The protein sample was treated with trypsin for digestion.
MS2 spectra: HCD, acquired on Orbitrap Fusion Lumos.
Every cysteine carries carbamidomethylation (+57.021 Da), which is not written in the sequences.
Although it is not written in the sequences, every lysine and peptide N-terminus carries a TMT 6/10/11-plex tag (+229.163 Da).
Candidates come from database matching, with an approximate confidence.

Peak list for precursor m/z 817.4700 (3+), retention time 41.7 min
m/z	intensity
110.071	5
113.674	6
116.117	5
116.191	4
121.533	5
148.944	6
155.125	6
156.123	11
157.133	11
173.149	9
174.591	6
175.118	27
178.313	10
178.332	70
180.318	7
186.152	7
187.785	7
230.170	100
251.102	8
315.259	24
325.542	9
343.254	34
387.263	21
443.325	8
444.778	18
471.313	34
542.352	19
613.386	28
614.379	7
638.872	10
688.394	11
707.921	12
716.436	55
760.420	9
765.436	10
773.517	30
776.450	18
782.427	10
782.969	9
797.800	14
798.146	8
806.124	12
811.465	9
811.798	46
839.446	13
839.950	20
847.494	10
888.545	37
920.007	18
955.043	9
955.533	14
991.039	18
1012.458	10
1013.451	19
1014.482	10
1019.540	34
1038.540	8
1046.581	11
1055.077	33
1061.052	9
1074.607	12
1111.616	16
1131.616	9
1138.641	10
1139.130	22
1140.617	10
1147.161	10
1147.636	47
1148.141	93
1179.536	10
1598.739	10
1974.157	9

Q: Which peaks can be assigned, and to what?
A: y1 = 175.118, y4 = 773.517, y4^2+ = 387.263, y5 = 888.545, y5^2+ = 444.778, y7 = 1074.607, y8^2+ = 716.436, y13^2+ = 955.043, b1 = 343.254, b2 = 471.313, b3 = 542.352, b4 = 613.386, b5 = 776.450, b6 = 847.494, b8 = 1019.540, b12^2+ = 839.446, b15^2+ = 1138.641, y8-NH3^2+ = 707.921, y9-NH3^2+ = 765.436, a1 = 315.259, a2 = 443.325, prec-H2O^3+ = 811.465, prec-NH3^3+ = 811.798, cleaved tag = 230.170, b12^2+ 13C = 839.950

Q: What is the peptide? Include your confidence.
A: LQAAYAGDKADDIQKR
Reliability: 99%

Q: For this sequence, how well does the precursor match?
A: m/z calculated: 817.4705. Resulting error: -0.6 ppm.

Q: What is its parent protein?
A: Spectrin beta chain, non-erythrocytic 1 (SPTBN1, Q01082), residues 1870 to 1885.